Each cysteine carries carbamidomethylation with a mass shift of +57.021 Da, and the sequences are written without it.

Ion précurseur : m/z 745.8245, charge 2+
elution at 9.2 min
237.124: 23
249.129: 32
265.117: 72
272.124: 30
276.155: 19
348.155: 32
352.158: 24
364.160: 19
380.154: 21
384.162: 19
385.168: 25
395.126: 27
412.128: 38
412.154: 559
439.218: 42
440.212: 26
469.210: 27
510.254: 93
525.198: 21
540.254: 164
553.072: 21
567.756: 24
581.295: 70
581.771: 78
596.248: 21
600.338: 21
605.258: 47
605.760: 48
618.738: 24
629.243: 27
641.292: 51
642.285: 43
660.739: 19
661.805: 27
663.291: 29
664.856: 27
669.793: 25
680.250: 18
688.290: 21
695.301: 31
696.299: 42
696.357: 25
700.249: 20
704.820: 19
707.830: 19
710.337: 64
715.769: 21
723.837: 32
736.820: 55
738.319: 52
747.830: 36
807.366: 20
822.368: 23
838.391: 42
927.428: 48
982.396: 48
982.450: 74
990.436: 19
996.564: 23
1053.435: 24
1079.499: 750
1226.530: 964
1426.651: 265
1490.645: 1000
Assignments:
237.124  a2
265.117  b2
272.124  int EAA
276.155  y2
348.155  b3-CH4SO
384.162  a3
412.154  b3
439.218  y3
510.254  y4
540.254  y10++
581.295  y5
605.258  y11-NH3++
605.760  y11-NH3++ iso1
695.301  y12++
710.337  y6
736.820  parent-H2O++
838.391  y7
982.450  y9
1079.499  y10
1226.530  y11
1490.645  parent
Top hit: TYM[Oxidation]PGSQEAAYEK
Reliability: 99%
Calculated mass: 1489.6395 Da
Precursor error: -3.4 ppm
Share of listed intensity explained: 74%
Backbone bonds with an ion: 10 of 12
Source protein: L-fuculokinase (fucK, B2UN37)
Position in protein: 459-471

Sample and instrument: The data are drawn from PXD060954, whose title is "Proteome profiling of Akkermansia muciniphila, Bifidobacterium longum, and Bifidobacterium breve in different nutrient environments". Sample: Akkermansia muciniphila ATCC BAA-835. Cell pellets lysed in 8 M urea, reduced, FASP alkylation and trypsin digestion, C18 ZipTip desalting; nanoElute C18 (25 cm Aurora) separation on a timsTOF Pro in positive DDA-PASEF mode; spectral counting (NSAF) quantification. Conditions of this sample: strain: ATCC BAA-835; treatment: monoculture; medium: BHI base medium; material: cell pellet; time: 24 h. Proteins were subjected to digestion with trypsin. Which instrument? timsTOF Pro.